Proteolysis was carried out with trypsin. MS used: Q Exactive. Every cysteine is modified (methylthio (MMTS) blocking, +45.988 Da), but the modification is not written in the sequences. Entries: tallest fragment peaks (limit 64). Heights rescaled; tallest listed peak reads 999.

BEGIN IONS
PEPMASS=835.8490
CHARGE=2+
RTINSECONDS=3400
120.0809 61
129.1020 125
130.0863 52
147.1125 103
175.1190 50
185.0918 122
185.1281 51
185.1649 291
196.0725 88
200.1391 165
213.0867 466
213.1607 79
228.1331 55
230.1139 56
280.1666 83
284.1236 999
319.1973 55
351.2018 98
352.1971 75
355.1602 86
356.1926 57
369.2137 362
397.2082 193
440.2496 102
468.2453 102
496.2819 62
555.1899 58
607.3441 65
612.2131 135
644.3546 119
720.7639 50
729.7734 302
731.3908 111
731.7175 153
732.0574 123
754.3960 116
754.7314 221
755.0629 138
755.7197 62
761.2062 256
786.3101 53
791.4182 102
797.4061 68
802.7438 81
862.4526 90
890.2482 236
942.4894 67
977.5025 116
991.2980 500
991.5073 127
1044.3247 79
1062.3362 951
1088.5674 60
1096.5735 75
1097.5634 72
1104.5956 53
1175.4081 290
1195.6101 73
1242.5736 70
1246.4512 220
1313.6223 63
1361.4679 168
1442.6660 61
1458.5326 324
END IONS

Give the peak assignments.
- y1, 147.1125
- y5, 555.1899
- y6, 612.2131
- y7, 761.2062
- y8, 890.2482
- y9, 991.2980
- y10, 1062.3362
- y11, 1175.4081
- y12, 1246.4512
- y13, 1361.4679
- y14, 1458.5326
- y14^2, 729.7734
- y15^2, 786.3101
- b2, 213.1607
- b5, 496.2819
- y1-H2O, 129.1020
- y1-NH3, 130.0863
- y10-H2O, 1044.3247
- y14-H2O^2, 720.7639
- a2, 185.1649
- internal-PD-CO, 185.0918
- internal-AI, 185.1281
- internal-PD, 213.0867
- internal-PDA, 284.1236
- internal-LPDA, 397.2082
- internal-PDAIA, 468.2453

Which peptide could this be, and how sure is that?
VLPDAIATECGGCSDK (confidence 99%)

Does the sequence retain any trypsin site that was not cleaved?
Missed sites: 0.